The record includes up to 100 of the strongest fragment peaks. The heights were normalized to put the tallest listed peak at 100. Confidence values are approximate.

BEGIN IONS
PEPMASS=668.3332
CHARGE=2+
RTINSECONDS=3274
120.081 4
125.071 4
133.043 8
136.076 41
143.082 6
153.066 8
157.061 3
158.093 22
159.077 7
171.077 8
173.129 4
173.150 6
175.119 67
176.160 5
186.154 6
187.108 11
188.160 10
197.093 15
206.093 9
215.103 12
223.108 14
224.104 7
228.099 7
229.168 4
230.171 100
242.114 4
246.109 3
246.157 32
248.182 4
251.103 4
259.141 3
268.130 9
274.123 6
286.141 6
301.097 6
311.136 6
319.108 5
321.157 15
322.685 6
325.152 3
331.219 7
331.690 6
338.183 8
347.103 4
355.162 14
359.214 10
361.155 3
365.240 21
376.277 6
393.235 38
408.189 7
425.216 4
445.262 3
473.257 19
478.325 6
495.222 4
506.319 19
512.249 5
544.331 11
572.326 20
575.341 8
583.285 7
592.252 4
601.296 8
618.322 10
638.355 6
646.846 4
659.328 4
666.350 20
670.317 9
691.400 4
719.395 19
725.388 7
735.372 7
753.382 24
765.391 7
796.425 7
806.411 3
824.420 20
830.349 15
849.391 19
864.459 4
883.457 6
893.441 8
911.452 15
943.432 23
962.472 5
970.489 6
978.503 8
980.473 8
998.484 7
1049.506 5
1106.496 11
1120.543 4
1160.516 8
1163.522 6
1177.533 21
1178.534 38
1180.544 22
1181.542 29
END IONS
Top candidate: (tmt)-YLC(cam)SASSYR
Confidence: confident
Could also be: none
PTMs: a TMT 6/10/11-plex tag on the N-terminus and carbamidomethylation on C3
Backbone bonds with an ion: 8 of 8
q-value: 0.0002
Protein match: Alpha-internexin (Ina, P46660)
Position in protein: 8-16
Protein's organism: Mus musculus
Residues the ladder does not order: none
Ion assignments: y1 at 175.119, y2 at 338.183, y3 at 425.216, y4 at 512.249, y5 at 583.285, y6 at 670.317, y7 at 830.349, y8 at 943.432, b1 at 393.235, b2 at 506.319, b3 at 666.350, b4 at 753.382, b5 at 824.420, b6 at 911.452, b7 at 998.484, y1-NH3 at 158.093, y2-NH3 at 321.157, y3-NH3 at 408.189, y4-NH3 at 495.222, b4-H2O at 735.372, b5-H2O at 806.411, b6-H2O at 893.441, b7-H2O at 980.473, a1 at 365.240, a2 at 478.325, a3 at 638.355, a4 at 725.388, a5 at 796.425, a6 at 883.457, a7 at 970.489, precursor-H2O^2+ at 659.328, int(SAS-H2O) at 228.099, int(SAS) at 246.109, int(C(cam)SA-H2O) at 301.097, int(C(cam)SA) at 319.108, int(LC(cam)S) at 361.155, C(cam) immonium at 133.043, Y immonium at 136.076, intact tag at 230.171

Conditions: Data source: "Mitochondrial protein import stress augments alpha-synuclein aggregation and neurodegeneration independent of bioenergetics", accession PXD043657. This sample is of Mus musculus origin. Experimental condition: material: spinal cord, Triton X-100 insoluble fraction; extract: 0.5% Triton X-100 insoluble fraction. Enzyme used for proteolysis: trypsin. Acquisition was done on Orbitrap Fusion Lumos.